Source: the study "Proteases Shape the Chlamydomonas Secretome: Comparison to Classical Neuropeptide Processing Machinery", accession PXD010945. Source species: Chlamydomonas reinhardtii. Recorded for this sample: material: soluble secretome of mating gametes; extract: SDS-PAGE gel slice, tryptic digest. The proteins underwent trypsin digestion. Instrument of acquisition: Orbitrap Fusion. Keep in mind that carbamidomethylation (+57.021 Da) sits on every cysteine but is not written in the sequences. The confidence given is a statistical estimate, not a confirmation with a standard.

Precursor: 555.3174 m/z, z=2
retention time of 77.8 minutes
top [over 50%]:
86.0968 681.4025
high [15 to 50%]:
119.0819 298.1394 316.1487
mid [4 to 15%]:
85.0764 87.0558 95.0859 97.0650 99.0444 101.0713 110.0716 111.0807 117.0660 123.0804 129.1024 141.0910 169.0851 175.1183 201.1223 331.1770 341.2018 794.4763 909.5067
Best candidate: LSDLPAALGPR, probable
Modifications: none
Share of listed intensity explained: 68%
Bonds covered: 4 of 10
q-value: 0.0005
Taxon: Chlamydomonas reinhardtii
Precursor neutral mass: 1108.620 Da
Order taken from the database: L1-S2, P5-P10
Peak annotations: 175.12 = y1, 681.40 = y7, 341.20 = y7++, 794.48 = y8, 909.51 = y9, 201.12 = b2, 316.15 = b3, 298.14 = b3-H2O, 86.10 = immonium L/I